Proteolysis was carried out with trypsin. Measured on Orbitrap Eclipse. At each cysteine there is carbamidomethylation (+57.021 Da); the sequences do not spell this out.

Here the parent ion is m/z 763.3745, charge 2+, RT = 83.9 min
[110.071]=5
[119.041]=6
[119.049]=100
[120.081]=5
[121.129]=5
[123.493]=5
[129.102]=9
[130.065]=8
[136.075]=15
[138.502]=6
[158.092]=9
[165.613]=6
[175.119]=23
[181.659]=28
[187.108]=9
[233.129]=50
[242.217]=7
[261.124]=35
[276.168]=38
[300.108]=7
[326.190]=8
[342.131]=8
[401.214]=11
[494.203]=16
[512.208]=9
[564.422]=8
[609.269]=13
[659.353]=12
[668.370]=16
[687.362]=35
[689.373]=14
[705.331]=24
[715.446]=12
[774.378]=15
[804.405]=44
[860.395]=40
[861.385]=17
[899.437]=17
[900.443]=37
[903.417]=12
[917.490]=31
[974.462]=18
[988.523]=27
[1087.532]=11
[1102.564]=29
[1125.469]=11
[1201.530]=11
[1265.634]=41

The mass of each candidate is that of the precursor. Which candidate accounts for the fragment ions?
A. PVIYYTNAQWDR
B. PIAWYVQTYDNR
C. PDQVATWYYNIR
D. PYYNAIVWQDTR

The answer is D.

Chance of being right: 99%
Peak identities:
136.08  Y immonium
158.09  y1-NH3
175.12  y1
233.13  a2
261.12  b2
276.17  y2
609.27  b5
705.33  y5
804.41  y6
917.49  y7
988.52  y8
1102.56  y9
1265.63  y10